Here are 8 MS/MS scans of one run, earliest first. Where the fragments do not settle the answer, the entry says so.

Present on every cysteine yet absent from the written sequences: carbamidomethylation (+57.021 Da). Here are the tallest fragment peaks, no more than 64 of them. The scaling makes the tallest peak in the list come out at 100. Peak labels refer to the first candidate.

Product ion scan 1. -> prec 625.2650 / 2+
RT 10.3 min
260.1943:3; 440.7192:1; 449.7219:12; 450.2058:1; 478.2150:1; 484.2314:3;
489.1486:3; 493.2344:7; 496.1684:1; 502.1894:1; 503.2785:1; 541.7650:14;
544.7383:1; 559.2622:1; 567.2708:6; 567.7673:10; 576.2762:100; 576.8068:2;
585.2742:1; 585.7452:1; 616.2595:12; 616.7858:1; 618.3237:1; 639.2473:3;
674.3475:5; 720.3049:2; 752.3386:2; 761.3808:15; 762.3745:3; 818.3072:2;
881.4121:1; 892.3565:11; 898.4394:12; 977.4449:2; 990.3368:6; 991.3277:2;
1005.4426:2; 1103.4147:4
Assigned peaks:
576.2762 → precursor-H3PO4²⁺
761.3808 → y8
541.7650 → y11²⁺
616.2595 → precursor-H2O²⁺
449.7219 → y9²⁺
898.4394 → y9
892.3565 → b10-H3PO4
493.2344 → y10²⁺
990.3368 → b10
674.3475 → y7
1103.4147 → b11
489.1486 → b4
260.1943 → y2
484.2314 → y10-H2O²⁺
1005.4426 → b11-H3PO4
720.3049 → b8-H3PO4
881.4121 → y9-NH3
503.2785 → y5
440.7192 → y9-H2O²⁺
Rank 1: S[+79.9663]PSHSGNAGDLK (99%)
Formula: C47H77N16O22P
Intensity explained: 83%
Bond coverage: 8 of 11

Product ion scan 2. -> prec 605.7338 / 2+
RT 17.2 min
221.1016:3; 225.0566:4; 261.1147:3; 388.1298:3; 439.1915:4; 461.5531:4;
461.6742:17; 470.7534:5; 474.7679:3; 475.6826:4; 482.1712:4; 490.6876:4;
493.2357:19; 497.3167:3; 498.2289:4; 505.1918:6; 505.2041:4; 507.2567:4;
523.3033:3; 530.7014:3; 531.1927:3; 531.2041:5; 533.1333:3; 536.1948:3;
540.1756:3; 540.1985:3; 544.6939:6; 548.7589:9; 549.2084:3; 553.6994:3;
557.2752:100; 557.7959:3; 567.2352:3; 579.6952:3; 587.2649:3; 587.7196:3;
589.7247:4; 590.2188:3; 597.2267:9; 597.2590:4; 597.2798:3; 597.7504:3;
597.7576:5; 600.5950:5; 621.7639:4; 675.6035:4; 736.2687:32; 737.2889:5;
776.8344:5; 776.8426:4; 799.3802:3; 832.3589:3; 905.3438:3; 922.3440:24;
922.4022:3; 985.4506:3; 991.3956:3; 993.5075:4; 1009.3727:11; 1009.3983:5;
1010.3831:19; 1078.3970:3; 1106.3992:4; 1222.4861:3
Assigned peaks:
736.2687 → y6
922.3440 → y7
493.2357 → y5
461.6742 → y7²⁺
1009.3727 → y8
505.1918 → y8²⁺
540.1985 → y9-NH3²⁺
1078.3970 → y9-H2O
261.1147 → a3
Rank 1: NSSWY[+79.9663]SSGSR (90%)
Formula: C47H68N15O21P
Intensity explained: 27%
Bond coverage: 4 of 9

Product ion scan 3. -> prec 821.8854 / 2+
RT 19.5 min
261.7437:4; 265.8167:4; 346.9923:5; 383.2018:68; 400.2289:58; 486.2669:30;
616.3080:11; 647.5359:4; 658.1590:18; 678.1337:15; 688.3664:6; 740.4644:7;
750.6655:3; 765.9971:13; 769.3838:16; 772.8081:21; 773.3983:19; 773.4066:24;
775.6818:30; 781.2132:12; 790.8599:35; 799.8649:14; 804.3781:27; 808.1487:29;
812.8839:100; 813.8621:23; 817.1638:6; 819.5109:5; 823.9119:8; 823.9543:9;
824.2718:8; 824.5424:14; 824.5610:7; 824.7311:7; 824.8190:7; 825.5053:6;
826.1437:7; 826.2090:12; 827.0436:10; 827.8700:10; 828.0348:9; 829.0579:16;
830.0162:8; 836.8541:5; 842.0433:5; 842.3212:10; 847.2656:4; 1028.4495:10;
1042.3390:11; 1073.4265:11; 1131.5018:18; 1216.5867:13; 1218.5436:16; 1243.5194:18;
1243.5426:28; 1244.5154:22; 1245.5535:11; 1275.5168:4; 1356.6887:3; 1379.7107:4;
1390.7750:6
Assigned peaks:
812.8839 → precursor-H2O²⁺
383.2018 → y3-NH3
400.2289 → y3
486.2669 → b4
1243.5426 → b10
1073.4265 → b8
1028.4495 → y8
Rank 1: LTRDETNY[+79.9663]GIPQR (75%); else LTRDET[+79.9663]NYGIPQR (15%)

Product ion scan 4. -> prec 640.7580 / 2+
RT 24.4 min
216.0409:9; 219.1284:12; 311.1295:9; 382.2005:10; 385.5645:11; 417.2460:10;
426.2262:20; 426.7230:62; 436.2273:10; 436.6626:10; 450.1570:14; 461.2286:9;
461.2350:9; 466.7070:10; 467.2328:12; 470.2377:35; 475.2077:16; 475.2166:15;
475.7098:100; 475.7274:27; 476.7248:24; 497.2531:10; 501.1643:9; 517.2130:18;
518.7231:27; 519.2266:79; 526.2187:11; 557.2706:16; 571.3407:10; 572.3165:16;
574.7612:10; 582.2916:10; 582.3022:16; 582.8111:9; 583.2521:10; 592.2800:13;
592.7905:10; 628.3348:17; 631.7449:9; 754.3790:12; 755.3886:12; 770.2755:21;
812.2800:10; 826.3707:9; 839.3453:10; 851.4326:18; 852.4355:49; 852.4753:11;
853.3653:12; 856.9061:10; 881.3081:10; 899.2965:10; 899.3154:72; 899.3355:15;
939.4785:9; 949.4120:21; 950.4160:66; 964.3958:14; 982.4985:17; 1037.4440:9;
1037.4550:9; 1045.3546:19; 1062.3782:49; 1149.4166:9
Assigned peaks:
899.3154 → b8
1062.3782 → b9
770.2755 → b7
1045.3546 → b9-NH3
450.1570 → b8²⁺
964.3958 → b9-H3PO4
526.2187 → b10-H3PO4²⁺
382.2005 → y3
881.3081 → b8-H2O
631.7449 → precursor-H2O²⁺
1149.4166 → b10
Rank 1: KSDSS[+79.9663]GQEYSL (40%); else KSDS[+79.9663]SGQEYSL (35%); else KS[+79.9663]DSSGQEYSL (15%)

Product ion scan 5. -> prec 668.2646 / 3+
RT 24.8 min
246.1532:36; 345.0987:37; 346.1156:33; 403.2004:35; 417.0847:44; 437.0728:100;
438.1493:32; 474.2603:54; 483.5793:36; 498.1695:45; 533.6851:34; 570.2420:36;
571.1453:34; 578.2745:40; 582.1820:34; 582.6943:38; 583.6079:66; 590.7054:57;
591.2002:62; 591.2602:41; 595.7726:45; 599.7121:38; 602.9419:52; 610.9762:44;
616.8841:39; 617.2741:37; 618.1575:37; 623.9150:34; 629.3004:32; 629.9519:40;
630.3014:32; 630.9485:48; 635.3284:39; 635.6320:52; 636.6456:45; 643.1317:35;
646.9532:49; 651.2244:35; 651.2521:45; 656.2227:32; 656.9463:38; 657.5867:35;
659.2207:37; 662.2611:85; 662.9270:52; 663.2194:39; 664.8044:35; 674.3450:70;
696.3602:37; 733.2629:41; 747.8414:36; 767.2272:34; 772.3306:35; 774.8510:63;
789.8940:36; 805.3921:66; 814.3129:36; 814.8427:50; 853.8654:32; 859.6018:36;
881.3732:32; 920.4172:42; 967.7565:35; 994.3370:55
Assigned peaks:
662.2611 → precursor-H2O³⁺
674.3450 → y6
805.3921 → y7
591.2002 → b10-NH3²⁺
590.7054 → b10-H2O²⁺
994.3370 → b8-H2O
474.2603 → y4
498.1695 → b8-NH3²⁺
595.7726 → y11²⁺
920.4172 → y8
599.7121 → b10²⁺
246.1532 → y2
403.2004 → y7²⁺
772.3306 → y14²⁺
533.6851 → b9-NH3²⁺
656.2227 → b11-H2O²⁺
Rank 1: EY[+79.9663]SSEHQAADMAEIDAR (70%); else EYS[+79.9663]SEHQAADMAEIDAR (15%)

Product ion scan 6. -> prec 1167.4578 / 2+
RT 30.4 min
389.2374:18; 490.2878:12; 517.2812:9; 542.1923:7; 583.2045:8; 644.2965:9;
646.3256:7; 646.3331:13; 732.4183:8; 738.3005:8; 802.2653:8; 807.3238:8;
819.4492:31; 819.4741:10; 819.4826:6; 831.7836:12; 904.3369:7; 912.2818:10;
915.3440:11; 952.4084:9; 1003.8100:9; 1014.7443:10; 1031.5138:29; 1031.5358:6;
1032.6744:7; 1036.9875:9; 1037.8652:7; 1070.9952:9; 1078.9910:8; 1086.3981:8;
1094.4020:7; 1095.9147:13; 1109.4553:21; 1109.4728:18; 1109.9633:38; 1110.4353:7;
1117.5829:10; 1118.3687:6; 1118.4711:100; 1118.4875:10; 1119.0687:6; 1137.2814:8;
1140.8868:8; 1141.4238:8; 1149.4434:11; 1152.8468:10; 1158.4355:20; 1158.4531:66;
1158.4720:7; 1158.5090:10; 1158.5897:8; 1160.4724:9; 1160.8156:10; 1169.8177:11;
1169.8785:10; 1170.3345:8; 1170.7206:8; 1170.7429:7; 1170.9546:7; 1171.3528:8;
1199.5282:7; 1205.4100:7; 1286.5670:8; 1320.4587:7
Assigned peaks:
1118.4711 → precursor-H3PO4²⁺
1158.4531 → precursor-H2O²⁺
1109.9633 → y19²⁺
819.4492 → y7
389.2374 → y3
490.2878 → y4
807.3238 → b7-H3PO4
732.4183 → y6
738.3005 → b6
1037.8652 → b18²⁺
1094.4020 → b19²⁺
1205.4100 → b11-H3PO4
1031.5358 → y9
1118.3687 → b10-H2O
Rank 1: DTYSDRS[+79.9663]GSSS[+79.9663]PDSEITELK (15%); else DTYSDRS[+79.9663]GSS[+79.9663]SPDSEITELK (15%); else DTYSDRSGSS[+79.9663]S[+79.9663]PDSEITELK (10%); else DTYSDRSGS[+79.9663]S[+79.9663]SPDSEITELK (5%)

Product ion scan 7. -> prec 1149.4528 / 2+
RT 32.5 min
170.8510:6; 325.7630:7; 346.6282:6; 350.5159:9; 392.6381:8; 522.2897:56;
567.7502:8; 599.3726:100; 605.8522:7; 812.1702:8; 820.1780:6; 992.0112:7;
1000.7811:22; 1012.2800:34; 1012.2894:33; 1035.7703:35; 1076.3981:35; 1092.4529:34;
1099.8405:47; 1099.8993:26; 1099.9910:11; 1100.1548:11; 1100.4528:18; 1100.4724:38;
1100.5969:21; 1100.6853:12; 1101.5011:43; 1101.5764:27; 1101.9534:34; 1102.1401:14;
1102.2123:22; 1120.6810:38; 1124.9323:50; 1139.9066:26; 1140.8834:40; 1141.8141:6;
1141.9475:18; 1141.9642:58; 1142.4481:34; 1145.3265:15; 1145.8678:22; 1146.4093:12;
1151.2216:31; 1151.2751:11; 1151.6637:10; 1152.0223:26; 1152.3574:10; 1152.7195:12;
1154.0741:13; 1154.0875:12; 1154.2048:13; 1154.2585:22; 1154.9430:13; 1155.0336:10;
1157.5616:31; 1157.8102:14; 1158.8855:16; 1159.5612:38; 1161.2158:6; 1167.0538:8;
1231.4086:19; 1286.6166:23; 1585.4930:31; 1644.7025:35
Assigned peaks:
599.3726 → y5
1644.7025 → y14
1012.2894 → b9
1157.5616 → y10
1585.4930 → b14
1286.6166 → y11
1100.4528 → precursor-H3PO4²⁺
Rank 1: NGGEDT[+79.9663]DNEEGEEENPLEIK (90%)
Formula: C88H137N24O46P
Intensity explained: 18%
Bond coverage: 5 of 19

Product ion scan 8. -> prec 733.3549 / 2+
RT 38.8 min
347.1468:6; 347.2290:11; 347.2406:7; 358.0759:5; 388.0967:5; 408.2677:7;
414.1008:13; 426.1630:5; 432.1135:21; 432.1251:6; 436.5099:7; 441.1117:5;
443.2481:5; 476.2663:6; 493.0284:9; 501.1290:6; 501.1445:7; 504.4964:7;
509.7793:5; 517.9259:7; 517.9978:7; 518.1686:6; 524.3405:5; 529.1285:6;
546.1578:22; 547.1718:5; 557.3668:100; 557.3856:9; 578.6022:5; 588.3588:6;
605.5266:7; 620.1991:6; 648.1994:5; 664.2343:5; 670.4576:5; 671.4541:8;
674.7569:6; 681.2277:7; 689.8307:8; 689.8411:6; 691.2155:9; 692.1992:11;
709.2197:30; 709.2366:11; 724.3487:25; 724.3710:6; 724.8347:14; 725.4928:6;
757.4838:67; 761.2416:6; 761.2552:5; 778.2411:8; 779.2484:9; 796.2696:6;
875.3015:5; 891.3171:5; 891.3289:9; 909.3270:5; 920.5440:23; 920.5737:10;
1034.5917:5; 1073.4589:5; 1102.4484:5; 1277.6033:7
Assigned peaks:
557.3668 → y5
757.4838 → y7
709.2197 → b5
724.3487 → precursor-H2O²⁺
920.5440 → y8
546.1578 → b4
432.1135 → b3
724.8347 → precursor-NH3²⁺
414.1008 → b3-H2O
347.2290 → y3
692.1992 → b5-NH3
891.3289 → b7-H2O
691.2155 → b5-H2O
778.2411 → b6-H2O
681.2277 → a5
1277.6033 → y10
689.8411 → y11²⁺
796.2696 → b6
529.1285 → b4-NH3
518.1686 → a4
909.3270 → b7
1102.4484 → b9-NH3
670.4576 → y6
1034.5917 → y9
Rank 1: STY[+79.9663]NYSLPITVK (99%)
Formula: C64H101N14O23P
Intensity explained: 62%
Bond coverage: 8 of 11

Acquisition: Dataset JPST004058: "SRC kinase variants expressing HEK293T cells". Taxonomy: Homo sapiens. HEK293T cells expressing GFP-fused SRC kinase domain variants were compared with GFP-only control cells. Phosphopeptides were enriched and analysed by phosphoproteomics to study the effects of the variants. Recorded for this sample: strain: HEK293T; material: cell lysate; extract: TiO2 phosphopeptide enrichment. Peptides were produced with trypsin as the protease.